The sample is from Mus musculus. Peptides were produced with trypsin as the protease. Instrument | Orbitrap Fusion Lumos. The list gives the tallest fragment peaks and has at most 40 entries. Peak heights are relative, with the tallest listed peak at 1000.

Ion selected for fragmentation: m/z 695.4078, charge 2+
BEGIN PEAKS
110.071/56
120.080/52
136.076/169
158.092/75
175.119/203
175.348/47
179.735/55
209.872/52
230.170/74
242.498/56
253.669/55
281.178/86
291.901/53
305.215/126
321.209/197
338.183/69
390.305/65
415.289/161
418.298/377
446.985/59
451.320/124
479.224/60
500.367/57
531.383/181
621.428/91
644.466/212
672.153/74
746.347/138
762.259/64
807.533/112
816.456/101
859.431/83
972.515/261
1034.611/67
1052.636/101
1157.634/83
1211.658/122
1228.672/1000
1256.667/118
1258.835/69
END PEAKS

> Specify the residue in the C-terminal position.
R = arginine.

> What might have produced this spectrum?
[+304.2071]-LLIYSASYR
P(correct): 99%

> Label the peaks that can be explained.
136.076: imm. Y; 158.092: y1-NH3; 175.119: y1; 305.215: tag ion; 338.183: y2; 390.305: a1; 418.298: b1; 479.224: y4-NH3; 531.383: b2; 644.466: b3; 746.347: y6; 807.533: b4; 859.431: y7; 972.515: y8; 1034.611: b7-H2O; 1052.636: b7